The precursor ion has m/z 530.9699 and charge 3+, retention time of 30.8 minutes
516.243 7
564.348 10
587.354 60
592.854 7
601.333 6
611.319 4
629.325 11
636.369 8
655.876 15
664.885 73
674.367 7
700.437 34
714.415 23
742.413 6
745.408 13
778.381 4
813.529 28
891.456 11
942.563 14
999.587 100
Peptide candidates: {"YVGSGKGELIGEILR": 0.99}
Molecular formula: C71H119N19O22; Calculated mass: 1589.8777 Da; Error: +6.4 ppm; Explained intensity: 88%; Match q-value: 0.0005; Neutral mass: 1589.888 Da; Stretches of unproven order: G11-R15
Peak annotations: 564.35 [y(10)++], 587.35 [y(5)], 592.85 [y(11)++], 636.37 [y(12)++], 655.88 [y(13)-H2O++], 664.89 [y(13)++], 700.44 [y(6)], 714.42 [y(14)++], 778.38 [b(8)], 813.53 [y(7)], 891.46 [b(9)], 942.56 [y(8)], 999.59 [y(9)]

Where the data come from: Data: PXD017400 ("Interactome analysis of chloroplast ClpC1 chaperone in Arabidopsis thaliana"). Biological source: Arabidopsis thaliana. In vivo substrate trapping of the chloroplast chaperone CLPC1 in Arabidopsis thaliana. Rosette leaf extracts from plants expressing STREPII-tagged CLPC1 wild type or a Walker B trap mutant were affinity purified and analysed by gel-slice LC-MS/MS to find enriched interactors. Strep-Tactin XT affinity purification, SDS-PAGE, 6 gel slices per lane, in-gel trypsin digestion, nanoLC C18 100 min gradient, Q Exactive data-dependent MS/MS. Experimental condition: material: rosette leaf, StrepTactin affinity eluate. Protease used: trypsin. Acquisition was done on Q Exactive.